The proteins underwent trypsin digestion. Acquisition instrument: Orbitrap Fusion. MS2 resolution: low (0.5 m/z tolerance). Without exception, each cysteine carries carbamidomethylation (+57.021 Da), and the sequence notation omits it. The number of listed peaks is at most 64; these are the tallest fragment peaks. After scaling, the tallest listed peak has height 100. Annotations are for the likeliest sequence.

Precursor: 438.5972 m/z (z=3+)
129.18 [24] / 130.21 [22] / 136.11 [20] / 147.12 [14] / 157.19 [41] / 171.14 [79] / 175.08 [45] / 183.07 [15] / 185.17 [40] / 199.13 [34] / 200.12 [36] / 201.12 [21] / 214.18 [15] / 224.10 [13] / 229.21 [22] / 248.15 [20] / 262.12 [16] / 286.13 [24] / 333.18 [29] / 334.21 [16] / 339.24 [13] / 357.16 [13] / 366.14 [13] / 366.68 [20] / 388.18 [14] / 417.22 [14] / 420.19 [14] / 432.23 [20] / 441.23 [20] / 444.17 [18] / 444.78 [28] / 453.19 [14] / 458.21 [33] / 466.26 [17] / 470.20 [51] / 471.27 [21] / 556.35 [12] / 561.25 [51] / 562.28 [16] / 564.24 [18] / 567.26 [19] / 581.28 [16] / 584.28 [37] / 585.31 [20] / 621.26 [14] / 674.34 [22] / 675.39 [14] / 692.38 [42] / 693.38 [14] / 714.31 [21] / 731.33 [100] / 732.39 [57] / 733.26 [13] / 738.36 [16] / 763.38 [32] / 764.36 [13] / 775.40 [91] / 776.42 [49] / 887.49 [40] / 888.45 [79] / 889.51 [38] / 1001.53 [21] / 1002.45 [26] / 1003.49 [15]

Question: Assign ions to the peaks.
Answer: 175.08 = y1, 185.17 = b2, 286.13 = y2-H2O, 388.18 = y6^2, 432.23 = y3, 444.78 = y7^2, 561.25 = y4, 562.28 = y4 isotope, 674.34 = y5, 775.40 = y6, 776.42 = y6 isotope, 888.45 = y7, 889.51 = y7 isotope, 1001.53 = y8

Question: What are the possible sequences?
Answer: {"LAQLLTIEKER": "99%"}